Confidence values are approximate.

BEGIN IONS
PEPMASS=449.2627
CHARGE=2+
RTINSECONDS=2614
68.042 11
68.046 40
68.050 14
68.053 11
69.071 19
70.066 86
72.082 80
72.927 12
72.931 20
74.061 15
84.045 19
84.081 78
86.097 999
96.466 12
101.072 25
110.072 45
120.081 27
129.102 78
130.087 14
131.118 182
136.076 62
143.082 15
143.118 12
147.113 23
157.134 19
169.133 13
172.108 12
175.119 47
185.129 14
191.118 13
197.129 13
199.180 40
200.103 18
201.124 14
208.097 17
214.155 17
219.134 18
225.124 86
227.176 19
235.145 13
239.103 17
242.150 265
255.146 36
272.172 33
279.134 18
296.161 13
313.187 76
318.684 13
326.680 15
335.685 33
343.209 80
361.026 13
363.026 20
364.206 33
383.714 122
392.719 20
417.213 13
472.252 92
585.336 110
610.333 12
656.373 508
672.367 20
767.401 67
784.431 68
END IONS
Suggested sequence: IQALEAPR, 0.99
PTMs: none
Elemental formula: C39H68N12O12
Calculated monoisotopic mass: 896.5080 Da
Intensity explained: 71%
Bonds covered: 7 of 7
Residues whose order the peaks leave open: none
Peaks accounted for:
86.097,imm. L/I
656.373,y6
242.150,b2
383.714,y7-H2O++
585.336,y5
472.252,y4
225.124,b2-NH3
70.066,imm. P
343.209,y3
313.187,b3
784.431,y7
767.401,y7-NH3
175.119,y1
255.146,y2-NH3
272.172,y2
101.072,imm. Q
392.719,y7++
157.134,int(AL-CO)
84.045,imm. E-H2O
200.103,int(QA)
214.155,a2
185.129,int(AL)
296.161,b3-NH3
172.108,int(QA-CO)

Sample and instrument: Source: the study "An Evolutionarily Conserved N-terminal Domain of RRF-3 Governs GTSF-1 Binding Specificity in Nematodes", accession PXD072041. Species in the dataset: Caenorhabditis briggsae and Pristionchus pacificus. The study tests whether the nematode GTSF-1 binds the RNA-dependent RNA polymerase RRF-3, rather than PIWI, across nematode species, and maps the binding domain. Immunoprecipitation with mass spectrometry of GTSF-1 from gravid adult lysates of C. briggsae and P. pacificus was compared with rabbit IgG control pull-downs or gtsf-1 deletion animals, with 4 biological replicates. Sample conditions: material: whole animals (gravid adults); genotype: wild type; treatment: IgG control (rabbit IgG); time: adult; extract: immunoprecipitation. Peptides were generated by digestion with trypsin. Setup: Q Exactive Plus, HCD.